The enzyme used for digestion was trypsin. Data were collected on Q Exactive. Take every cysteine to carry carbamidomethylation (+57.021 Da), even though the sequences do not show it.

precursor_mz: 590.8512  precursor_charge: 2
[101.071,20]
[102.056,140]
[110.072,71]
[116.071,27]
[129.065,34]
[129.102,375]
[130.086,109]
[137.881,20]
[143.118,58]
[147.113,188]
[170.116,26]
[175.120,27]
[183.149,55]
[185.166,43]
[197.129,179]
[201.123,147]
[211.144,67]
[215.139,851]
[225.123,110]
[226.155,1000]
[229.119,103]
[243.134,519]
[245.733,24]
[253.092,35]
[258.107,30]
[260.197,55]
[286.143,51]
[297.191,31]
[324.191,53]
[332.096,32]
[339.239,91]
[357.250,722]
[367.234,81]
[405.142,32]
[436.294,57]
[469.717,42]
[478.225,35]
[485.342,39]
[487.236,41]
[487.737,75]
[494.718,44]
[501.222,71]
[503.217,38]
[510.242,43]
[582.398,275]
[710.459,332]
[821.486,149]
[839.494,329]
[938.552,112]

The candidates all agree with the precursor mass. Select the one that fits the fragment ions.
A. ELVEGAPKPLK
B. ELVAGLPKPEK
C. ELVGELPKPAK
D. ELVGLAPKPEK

The peptide is ELVEGAPKPLK (A). In terms of matched b and y ions, the counts are 9 for A, 4 for B, 4 for C and 4 for D.

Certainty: confident
Fragment matches: 101.071: internal GA-CO, 102.056: a1, 129.065: internal GA, 129.102: y1-H2O, 130.086: y1-NH3, 147.113: y1, 183.149: internal PL-CO, 201.123: internal VE-CO, 211.144: internal PL, 215.139: a2, 225.123: b2-H2O, 226.155: internal PK, 229.119: internal VE, 243.134: b2, 258.107: internal EGA, 260.197: y2, 297.191: internal APK, 324.191: b3-H2O, 339.239: y3-H2O, 357.250: y3, 436.294: internal PKPL, 485.342: y4, 582.398: y5, 710.459: y7, 821.486: y8-H2O, 839.494: y8, 938.552: y9